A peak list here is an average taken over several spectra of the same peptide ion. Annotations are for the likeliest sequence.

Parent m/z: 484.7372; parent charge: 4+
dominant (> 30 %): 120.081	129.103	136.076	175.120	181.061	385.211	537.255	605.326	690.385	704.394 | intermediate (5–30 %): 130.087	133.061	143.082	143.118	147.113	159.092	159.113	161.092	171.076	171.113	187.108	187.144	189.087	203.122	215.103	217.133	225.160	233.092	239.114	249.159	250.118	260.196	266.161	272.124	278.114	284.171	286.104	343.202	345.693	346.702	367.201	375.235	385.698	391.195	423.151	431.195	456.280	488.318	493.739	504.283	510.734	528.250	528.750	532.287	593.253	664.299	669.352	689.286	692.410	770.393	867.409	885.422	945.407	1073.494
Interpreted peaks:
120.08	imm F
129.10	y(1)-H2O
130.09	y(1)-NH3
136.08	imm Y
143.12	a(2)
147.11	y(1)
171.11	b(2)
266.16	y(2)-H2O
284.17	y(2)
385.70	y(6) 2+
431.20	b(4)
493.74	y(8) 2+
528.25	y(9)-H2O 2+
528.75	y(9)-H2O 2+ iso1
532.29	y(4)
537.26	y(9) 2+
669.35	y(5)
770.39	y(6)
867.41	y(7)-H2O
885.42	y(7)
1073.49	y(9)
Peptide call: LGVD[Methylthio]VYAVSTDTHFTHK (99%)
Formula: C86H130N22O27S; Theoretical neutral mass: 1934.9196 Da; Cleavages seen: 10 of 16; Organism: Escherichia coli

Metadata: The sample analysed here came from Escherichia coli. Fragmentation: HCD.